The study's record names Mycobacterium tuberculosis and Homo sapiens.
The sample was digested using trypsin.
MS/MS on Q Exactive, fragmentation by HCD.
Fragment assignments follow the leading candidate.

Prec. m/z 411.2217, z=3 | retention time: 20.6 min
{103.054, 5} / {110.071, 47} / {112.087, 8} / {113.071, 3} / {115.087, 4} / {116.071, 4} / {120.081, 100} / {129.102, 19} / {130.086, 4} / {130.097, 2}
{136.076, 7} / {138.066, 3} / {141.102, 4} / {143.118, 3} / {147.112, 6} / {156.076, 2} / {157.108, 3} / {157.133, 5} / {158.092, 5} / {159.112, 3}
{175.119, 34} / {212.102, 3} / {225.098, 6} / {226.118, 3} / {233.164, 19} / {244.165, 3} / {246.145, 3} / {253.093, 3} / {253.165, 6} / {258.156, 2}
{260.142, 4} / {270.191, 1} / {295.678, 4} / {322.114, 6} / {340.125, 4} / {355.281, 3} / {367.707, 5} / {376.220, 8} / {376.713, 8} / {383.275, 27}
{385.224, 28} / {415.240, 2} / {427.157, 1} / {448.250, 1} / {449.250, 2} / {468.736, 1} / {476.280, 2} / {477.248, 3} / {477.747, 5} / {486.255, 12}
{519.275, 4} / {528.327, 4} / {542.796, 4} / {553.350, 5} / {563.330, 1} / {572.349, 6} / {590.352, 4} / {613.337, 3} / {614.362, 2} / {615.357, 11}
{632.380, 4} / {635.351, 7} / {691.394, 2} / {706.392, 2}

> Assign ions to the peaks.
y1: 175.119
y5: 632.380
y6^2: 385.224
y8^2: 486.255
y9^2: 542.796
y1-H2O: 157.108
y1-NH3: 158.092
y3-NH3: 415.240
y4-NH3: 528.327
y5-NH3: 615.357
y6-H2O^2: 376.220
y6-NH3^2: 376.713
y8-H2O^2: 477.248
a2: 233.164
int(HS): 225.098
int(DH): 253.093
int(TR): 258.156
int(SDH-H2O): 322.114
int(SDH): 340.125
int(SDHS): 427.157
immonium H: 110.071
immonium R-NH3: 112.087
immonium F: 120.081

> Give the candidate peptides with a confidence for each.
FISDHSITRR
Probability correct: 0.99
Runners-up: none found

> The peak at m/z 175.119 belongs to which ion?
m/z 175.119 represents y1, namely the last residue (R), charge 1+.

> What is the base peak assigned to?
That peak, m/z 120.081, is immonium F: the immonium ion of phenylalanine.

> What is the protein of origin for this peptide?
Scavenger receptor cysteine-rich domain-containing protein DMBT1 (DMBT1, Q9UGM3, Homo sapiens), residues 2099 to 2108.

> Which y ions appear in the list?
y1, y5, y6, y8 and y9.